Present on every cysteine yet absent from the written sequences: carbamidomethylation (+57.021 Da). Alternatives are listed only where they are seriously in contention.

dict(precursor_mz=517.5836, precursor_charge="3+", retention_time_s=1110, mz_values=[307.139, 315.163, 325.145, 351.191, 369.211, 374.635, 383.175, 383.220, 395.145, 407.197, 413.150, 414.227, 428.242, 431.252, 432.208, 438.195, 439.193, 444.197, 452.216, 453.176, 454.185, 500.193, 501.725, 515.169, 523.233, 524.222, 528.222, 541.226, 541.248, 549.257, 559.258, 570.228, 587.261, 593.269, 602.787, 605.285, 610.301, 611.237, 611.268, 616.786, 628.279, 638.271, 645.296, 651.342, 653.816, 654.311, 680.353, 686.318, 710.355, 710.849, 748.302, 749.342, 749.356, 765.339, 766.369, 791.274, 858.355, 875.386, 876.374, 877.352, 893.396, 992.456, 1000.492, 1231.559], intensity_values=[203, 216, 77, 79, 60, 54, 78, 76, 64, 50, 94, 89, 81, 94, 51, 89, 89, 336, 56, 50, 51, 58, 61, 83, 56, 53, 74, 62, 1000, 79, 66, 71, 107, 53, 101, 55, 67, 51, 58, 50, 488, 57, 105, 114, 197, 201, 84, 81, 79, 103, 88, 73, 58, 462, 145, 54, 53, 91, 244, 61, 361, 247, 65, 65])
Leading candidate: MISNIVQHSPHCK
Posterior probability: 99%
Error: -13.1 ppm | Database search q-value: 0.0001 | Measured neutral mass: 1549.729 Da | Termini: one end was not made by the enzyme | Residues the ladder does not order: N4-I5, C12-K13
Peak identities: 307.139 -> y2 | 315.163 -> internal-ISN | 383.175 -> y6²⁺ | 395.145 -> internal-PHC | 438.195 -> y7-H2O²⁺ | 444.197 -> y3 | 524.222 -> y4-NH3 | 541.248 -> y4 | 610.301 -> y10²⁺ | 611.268 -> y5-NH3 | 628.279 -> y5 | 645.296 -> y11-NH3²⁺ | 653.816 -> y11²⁺ | 710.355 -> y12²⁺ | 748.302 -> y6-NH3 | 765.339 -> y6 | 875.386 -> y7-H2O | 876.374 -> y7-NH3 | 893.396 -> y7 | 992.456 -> y8

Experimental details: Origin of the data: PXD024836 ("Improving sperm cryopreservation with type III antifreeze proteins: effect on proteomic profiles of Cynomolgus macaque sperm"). The digestion used trypsin. These spectra were measured on timsTOF Pro.